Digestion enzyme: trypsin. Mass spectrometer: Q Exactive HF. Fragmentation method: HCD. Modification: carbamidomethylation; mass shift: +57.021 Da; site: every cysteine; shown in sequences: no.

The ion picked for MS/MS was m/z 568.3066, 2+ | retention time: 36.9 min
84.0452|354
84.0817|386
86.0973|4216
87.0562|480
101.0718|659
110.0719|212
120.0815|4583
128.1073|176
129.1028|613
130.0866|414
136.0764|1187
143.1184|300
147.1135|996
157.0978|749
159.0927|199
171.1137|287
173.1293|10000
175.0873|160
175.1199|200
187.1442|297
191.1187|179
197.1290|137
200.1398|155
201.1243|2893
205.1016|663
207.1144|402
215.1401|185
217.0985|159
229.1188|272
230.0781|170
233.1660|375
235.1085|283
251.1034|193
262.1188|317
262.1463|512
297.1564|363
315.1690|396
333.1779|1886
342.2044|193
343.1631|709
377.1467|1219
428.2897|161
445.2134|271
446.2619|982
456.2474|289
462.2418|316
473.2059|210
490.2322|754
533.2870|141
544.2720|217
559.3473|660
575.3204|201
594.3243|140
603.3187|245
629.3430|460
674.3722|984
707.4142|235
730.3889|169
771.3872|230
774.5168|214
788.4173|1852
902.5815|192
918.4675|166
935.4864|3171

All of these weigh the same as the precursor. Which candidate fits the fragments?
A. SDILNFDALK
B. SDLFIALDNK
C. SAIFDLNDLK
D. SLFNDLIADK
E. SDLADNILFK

Choose D, SLFNDLIADK. Tally of matched b and y ions: 2 for A, 1 for B, 1 for C, 8 for D and 1 for E.

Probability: 0.99
Ion assignments: immonium K-17 = 84.0817 | immonium L/I = 86.0973 | immonium N = 87.0562 | immonium F = 120.0815 | y1-18 = 129.1028 | y1-17 = 130.0866 | y1 = 147.1135 | a2 = 173.1293 | b2 = 201.1243 | int. DL = 229.1188 | int. ND = 230.0781 | int. FN = 262.1188 | y3-18 = 315.1690 | y3 = 333.1779 | int. DLI = 342.2044 | int. NDL = 343.1631 | int. FND = 377.1467 | b4-17 = 445.2134 | y4 = 446.2619 | int. NDLI = 456.2474 | int. LFND = 490.2322 | y5 = 559.3473 | y6 = 674.3722 | y7-17 = 771.3872 | y7 = 788.4173 | y8-17 = 918.4675 | y8 = 935.4864